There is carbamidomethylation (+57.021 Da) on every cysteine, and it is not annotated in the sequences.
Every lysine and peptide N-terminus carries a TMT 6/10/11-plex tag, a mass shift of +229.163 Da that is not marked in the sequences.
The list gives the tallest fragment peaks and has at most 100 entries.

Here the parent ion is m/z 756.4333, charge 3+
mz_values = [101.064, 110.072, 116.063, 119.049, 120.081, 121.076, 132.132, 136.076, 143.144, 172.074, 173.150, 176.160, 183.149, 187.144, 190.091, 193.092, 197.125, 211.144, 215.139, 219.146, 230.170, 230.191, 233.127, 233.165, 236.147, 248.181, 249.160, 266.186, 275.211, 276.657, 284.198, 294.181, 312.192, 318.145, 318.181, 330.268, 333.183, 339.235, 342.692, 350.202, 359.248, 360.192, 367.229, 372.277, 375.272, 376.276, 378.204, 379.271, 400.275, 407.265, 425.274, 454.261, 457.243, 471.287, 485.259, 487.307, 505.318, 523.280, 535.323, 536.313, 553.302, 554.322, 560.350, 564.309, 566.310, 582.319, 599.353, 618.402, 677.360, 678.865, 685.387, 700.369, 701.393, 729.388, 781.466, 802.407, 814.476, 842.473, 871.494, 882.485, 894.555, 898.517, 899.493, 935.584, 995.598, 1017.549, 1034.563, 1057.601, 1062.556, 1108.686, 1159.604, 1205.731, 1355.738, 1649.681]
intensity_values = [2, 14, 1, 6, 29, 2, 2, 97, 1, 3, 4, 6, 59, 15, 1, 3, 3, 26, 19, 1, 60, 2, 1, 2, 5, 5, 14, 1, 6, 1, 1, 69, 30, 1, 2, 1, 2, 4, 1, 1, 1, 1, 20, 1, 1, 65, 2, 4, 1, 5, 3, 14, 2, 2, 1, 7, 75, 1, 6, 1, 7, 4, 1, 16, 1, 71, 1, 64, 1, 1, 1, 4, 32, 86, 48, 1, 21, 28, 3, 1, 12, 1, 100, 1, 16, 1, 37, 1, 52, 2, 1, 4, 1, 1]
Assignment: HSQFIGYPITLYLEK
How sure: 0.50
Other candidates: HSQFLGYPITLYLEK, 0.50
Measured neutral mass: 2266.278 Da
Labelled peaks (top candidate):
m/z 899.49: b6+
m/z 136.08: immonium Y
m/z 729.39: b4+
m/z 505.32: y2+
m/z 582.32: b3+
m/z 294.18: int PIT-H2O
m/z 376.28: y1+
m/z 618.40: y3+
m/z 230.17: tag ion
m/z 183.15: int PI-CO
m/z 1062.56: b7+
m/z 781.47: y4+
m/z 1034.56: a7+
m/z 701.39: a4+
m/z 312.19: int PIT
m/z 120.08: immonium F
m/z 842.47: b5+
m/z 211.14: int PI
m/z 814.48: a5+
m/z 367.23: b1+
m/z 215.14: int IT
m/z 995.60: y6+
m/z 564.31: b3-H2O+
m/z 187.14: int IT-CO
m/z 454.26: b2+
m/z 110.07: immonium H
m/z 894.56: y5+
m/z 487.31: y2-H2O+
m/z 339.24: a1+
m/z 554.32: a3+
m/z 1205.73: y8+
m/z 425.27: int PITL
m/z 871.49: a6+
m/z 318.18: int FIG
m/z 378.20: int TLY
m/z 1108.69: y7+
m/z 678.87: b10-NH3++
m/z 1355.74: b10-H2O+
m/z 359.25: y1-NH3+
m/z 318.15: int GYP
m/z 1159.60: b8+
m/z 360.19: int TLY-H2O
m/z 898.52: y13-H2O++

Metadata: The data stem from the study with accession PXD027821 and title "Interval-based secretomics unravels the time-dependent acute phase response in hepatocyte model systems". In terms of species, the sample is from Homo sapiens. Recorded for this sample: material: secretome (cell culture supernatant). Peptides were generated by digestion with trypsin. Instrument | Q Exactive.